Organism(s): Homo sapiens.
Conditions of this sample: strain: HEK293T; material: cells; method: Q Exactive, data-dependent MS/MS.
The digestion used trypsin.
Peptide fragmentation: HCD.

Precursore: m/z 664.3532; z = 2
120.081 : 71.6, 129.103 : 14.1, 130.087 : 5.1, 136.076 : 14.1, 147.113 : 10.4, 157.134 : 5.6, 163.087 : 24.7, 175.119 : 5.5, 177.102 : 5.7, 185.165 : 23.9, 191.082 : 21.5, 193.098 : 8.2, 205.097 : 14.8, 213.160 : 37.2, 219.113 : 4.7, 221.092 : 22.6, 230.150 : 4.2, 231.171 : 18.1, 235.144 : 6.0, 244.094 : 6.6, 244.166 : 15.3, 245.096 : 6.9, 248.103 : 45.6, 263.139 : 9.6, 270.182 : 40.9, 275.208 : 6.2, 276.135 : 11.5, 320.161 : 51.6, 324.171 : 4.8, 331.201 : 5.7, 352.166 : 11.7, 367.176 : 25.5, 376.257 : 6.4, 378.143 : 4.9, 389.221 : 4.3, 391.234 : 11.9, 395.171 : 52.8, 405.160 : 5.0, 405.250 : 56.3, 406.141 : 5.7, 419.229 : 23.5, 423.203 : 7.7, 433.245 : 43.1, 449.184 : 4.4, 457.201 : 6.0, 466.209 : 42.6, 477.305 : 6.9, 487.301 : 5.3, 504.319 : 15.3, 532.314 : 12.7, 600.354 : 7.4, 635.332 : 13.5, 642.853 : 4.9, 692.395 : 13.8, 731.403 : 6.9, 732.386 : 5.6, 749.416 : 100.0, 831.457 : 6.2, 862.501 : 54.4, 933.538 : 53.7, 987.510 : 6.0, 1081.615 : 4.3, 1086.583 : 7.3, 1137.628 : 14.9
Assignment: [Carbamyl]-FGFAIGSQTTKK
Certainty: 99%
Competing matches: none
Molecular formula: C60H94N16O18; Protein match: PEST proteolytic signal-containing nuclear protein (PCNP, Q8WW12); Protein positions: 71-82; Protein's organism: Homo sapiens
Fragment assignments: 120.081 -> immonium F, 129.103 -> y1-H2O, 130.087 -> y1-NH3, 147.113 -> y1, 163.087 -> a1, 177.102 -> int GF-CO, 191.082 -> b1, 205.097 -> int GF, 219.113 -> int FA, 230.150 -> int TK, 248.103 -> b2, 275.208 -> y2, 276.135 -> int GFA, 367.176 -> a3, 376.257 -> y3, 389.221 -> int GFAI, 395.171 -> b3, 466.209 -> b4, 477.305 -> y4, 692.395 -> y6, 731.403 -> y7-H2O, 732.386 -> y7-NH3, 749.416 -> y7, 862.501 -> y8, 933.538 -> y9, 1137.628 -> y11